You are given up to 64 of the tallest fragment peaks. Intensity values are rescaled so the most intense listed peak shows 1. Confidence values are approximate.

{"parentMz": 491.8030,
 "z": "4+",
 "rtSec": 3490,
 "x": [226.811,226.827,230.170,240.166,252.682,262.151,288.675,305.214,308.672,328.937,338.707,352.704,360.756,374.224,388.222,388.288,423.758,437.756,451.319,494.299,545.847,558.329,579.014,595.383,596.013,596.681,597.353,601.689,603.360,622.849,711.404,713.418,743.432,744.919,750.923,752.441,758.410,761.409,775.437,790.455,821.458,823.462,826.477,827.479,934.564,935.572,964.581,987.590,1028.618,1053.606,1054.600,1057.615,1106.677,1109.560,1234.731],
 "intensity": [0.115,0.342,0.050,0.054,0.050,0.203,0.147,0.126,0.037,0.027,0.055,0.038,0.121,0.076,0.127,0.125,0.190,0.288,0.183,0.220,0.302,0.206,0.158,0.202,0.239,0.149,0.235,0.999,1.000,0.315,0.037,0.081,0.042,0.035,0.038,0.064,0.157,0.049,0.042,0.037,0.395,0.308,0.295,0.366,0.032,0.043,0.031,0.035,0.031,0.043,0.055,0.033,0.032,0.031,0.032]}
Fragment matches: b2^2 (288.675); cleaved tag (305.214); b3-17^2 (308.672); b4^2 (352.704); y3^2 (360.756); b5^2 (388.222); b6^2 (437.756); b7^2 (494.299); y6^2 (545.847); b8^2 (558.329); y7^2 (595.383); b9^2 (622.849); y11-18^2 (743.432); y11^2 (752.441); b5-17 (758.410); b5 (775.437); b7 (987.590)
ID: [+304.2071]-RDGAAVLQELK[+304.2071]R (confidence 99%)
Modified residues: a TMTpro tag on the N-terminus and a TMTpro tag on K11
Molecular formula: C73[13C]14H152N22[15N]4O24
Calculated monoisotopic mass: 1963.1824 Da
Protein match: Response regulator (B9G79_02310, A0A1Z3N4T7)
Protein positions: 70-81
Species: Bdellovibrio bacteriovorus
Residues the ladder does not order: G3-A4, L10-R12

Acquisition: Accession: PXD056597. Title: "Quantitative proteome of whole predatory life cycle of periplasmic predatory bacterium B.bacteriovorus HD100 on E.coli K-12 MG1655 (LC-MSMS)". Organism of origin: Bdellovibrio bacteriovorus HD100. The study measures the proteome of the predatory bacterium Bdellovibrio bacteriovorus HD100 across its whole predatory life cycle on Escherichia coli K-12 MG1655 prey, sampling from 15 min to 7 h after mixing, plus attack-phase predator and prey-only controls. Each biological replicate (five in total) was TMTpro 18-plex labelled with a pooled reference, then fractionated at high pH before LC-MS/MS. The sample: strain: HD100 and K-12 MG1655; material: cell pellet; genotype: wild type; medium: Ca/HEPES buffer. Digestion enzyme: trypsin. Spectra were acquired on Orbitrap Fusion Lumos.